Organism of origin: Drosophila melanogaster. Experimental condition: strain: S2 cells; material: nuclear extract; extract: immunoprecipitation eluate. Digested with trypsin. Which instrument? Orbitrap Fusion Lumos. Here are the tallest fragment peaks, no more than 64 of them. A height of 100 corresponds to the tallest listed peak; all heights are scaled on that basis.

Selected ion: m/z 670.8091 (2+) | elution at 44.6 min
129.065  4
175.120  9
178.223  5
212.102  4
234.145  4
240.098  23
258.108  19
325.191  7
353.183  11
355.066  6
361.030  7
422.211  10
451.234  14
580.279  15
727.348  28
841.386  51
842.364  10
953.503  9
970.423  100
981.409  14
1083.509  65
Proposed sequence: EQIENFEFER
Conf.: secure, 99%
Mods: none
Formula: C59H85N15O21
Calculated mass: 1339.6044 Da
Intensity explained: 80%
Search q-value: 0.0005
Protein's organism: Drosophila melanogaster
Order not shown by the fragments: E1-Q2, F8-E9
Matched peaks: y1 at 175.120; b2-H2O at 240.098; b2 at 258.108; b3-H2O at 353.183; y3 at 451.234; y4 at 580.279; y5 at 727.348; y6 at 841.386; y7 at 970.423; y8 at 1083.509